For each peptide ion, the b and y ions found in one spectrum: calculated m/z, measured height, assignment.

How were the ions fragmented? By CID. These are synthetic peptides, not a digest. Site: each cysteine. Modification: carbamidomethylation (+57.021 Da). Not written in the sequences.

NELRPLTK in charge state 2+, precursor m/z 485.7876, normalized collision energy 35
peak 147.113 I=9 <y1>
peak 244.093 I=25 <b2>
peak 248.160 I=16 <y2>
peak 305.669 I=1 <b5(2+)>
peak 307.703 I=1 <y5(2+)>
peak 357.177 I=13 <b3>
peak 361.245 I=2 <y3>
peak 362.211 I=2 <b6(2+)>
peak 364.245 I=91 <y6(2+)>
peak 412.735 I=8 <b7(2+)>
peak 428.766 I=27 <y7(2+)>
peak 458.297 I=48 <y4>
peak 513.278 I=48 <b4>
peak 610.331 I=2 <b5>
peak 614.398 I=36 <y5>
peak 723.415 I=43 <b6>
peak 727.482 I=100 <y6>
peak 824.462 I=60 <b7>
peak 856.525 I=5 <y7>

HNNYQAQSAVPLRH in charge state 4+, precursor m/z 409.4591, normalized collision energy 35
peak 142.425 I=1 <y3(3+)>
peak 156.077 I=3 <y1>
peak 207.799 I=1 <y5(3+)>
peak 213.135 I=1 <y3(2+)>
peak 252.109 I=1 <b2>
peak 260.489 I=1 <y7(3+)>
peak 261.661 I=10 <y4(2+)>
peak 265.111 I=9 <b4(2+)>
peak 303.175 I=5 <y8(3+)>
peak 311.195 I=1 <y5(2+)>
peak 312.178 I=1 <y2>
peak 326.854 I=10 <y9(3+)>
peak 329.141 I=30 <b5(2+)>
peak 346.714 I=3 <y6(2+)>
peak 364.659 I=26 <b6(2+)>
peak 366.152 I=15 <b3>
peak 369.540 I=6 <y10(3+)>
peak 390.230 I=19 <y7(2+)>
peak 423.895 I=6 <y11(3+)>
peak 425.262 I=1 <y3>
peak 428.688 I=2 <b7(2+)>
peak 454.259 I=40 <y8(2+)>
peak 461.909 I=1 <y12(3+)>
peak 472.204 I=9 <b8(2+)>
peak 489.778 I=100 <y9(2+)>
peak 493.920 I=1 <b13(3+)>
peak 499.923 I=2 <y13(3+)>
peak 507.723 I=3 <b9(2+)>
peak 522.315 I=10 <y4>
peak 529.215 I=11 <b4>
peak 553.807 I=26 <y10(2+)>
peak 557.257 I=3 <b10(2+)>
peak 605.784 I=1 <b11(2+)>
peak 621.383 I=1 <y5>
peak 635.339 I=1 <y11(2+)>
peak 657.274 I=8 <b5>
peak 662.326 I=1 <b12(2+)>
peak 692.360 I=1 <y12(2+)>
peak 692.420 I=1 <y6>
peak 728.311 I=1 <b6>
peak 740.376 I=1 <b13(2+)>
peak 779.452 I=1 <y7>
peak 856.370 I=1 <b7>
peak 943.402 I=1 <b8>
peak 1014.439 I=1 <b9>

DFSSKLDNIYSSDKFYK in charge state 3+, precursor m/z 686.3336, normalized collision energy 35
peak 229.126 I=1 <y3(2+)>
peak 263.103 I=7 <b2>
peak 283.134 I=1 <b5(2+)>
peak 293.173 I=4 <y4(2+)>
peak 310.176 I=4 <y2>
peak 350.135 I=3 <b3>
peak 394.203 I=3 <y6(2+)>
peak 397.190 I=3 <b7(2+)>
peak 437.167 I=2 <b4>
peak 437.719 I=14 <y7(2+)>
peak 454.211 I=4 <b8(2+)>
peak 457.245 I=8 <y3>
peak 510.753 I=9 <b9(2+)>
peak 519.251 I=36 <y8(2+)>
peak 565.262 I=8 <b5>
peak 575.793 I=5 <y9(2+)>
peak 585.340 I=21 <y4>
peak 632.814 I=14 <y10(2+)>
peak 635.801 I=6 <b11(2+)>
peak 678.346 I=11 <b6>
peak 679.317 I=1 <b12(2+)>
peak 690.328 I=2 <y11(2+)>
peak 700.366 I=9 <y5>
peak 736.831 I=3 <b13(2+)>
peak 746.870 I=16 <y12(2+)>
peak 787.398 I=26 <y6>
peak 793.373 I=13 <b7>
peak 800.878 I=4 <b14(2+)>
peak 810.917 I=12 <y13(2+)>
peak 854.433 I=34 <y14(2+)>
peak 874.412 I=100 <b15(2+)>
peak 874.430 I=100 <y7>
peak 897.949 I=53 <y15(2+)>
peak 907.416 I=44 <b8>
peak 955.944 I=23 <b16(2+)>
peak 971.483 I=4 <y16(2+)>
peak 1020.500 I=44 <b9>
peak 1037.494 I=64 <y8>
peak 1150.578 I=2 <y9>
peak 1183.563 I=5 <b10>
peak 1264.621 I=1 <y10>
peak 1270.595 I=1 <b11>
peak 1357.627 I=1 <b12>
peak 1379.648 I=1 <y11>
peak 1472.654 I=2 <b13>
peak 1492.732 I=1 <y12>
peak 1600.749 I=1 <b14>

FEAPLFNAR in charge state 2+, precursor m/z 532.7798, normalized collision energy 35
peak 175.119 I=1 <y1>
peak 246.156 I=1 <y2>
peak 254.137 I=1 <y4(2+)>
peak 277.118 I=53 <b2>
peak 310.679 I=1 <y5(2+)>
peak 348.155 I=43 <b3>
peak 359.206 I=15 <y6(2+)>
peak 360.199 I=5 <y3>
peak 394.724 I=48 <y7(2+)>
peak 445.208 I=1 <b4>
peak 459.246 I=1 <y8(2+)>
peak 507.267 I=7 <y4>
peak 558.292 I=3 <b5>
peak 620.352 I=4 <y5>
peak 705.361 I=3 <b6>
peak 717.404 I=100 <y6>
peak 788.441 I=73 <y7>
peak 819.404 I=1 <b7>
peak 890.441 I=1 <b8>
peak 917.484 I=1 <y8>

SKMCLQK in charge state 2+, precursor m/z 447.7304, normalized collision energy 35
peak 147.113 I=8 <y1>
peak 216.134 I=20 <b2>
peak 254.106 I=1 <b4(2+)>
peak 275.171 I=3 <y2>
peak 310.648 I=1 <b5(2+)>
peak 340.167 I=1 <y5(2+)>
peak 347.175 I=8 <b3>
peak 374.678 I=1 <b6(2+)>
peak 388.255 I=5 <y3>
peak 404.214 I=9 <y6(2+)>
peak 507.205 I=3 <b4>
peak 548.286 I=24 <y4>
peak 620.289 I=5 <b5>
peak 679.327 I=100 <y5>
peak 748.348 I=16 <b6>
peak 807.422 I=1 <y6>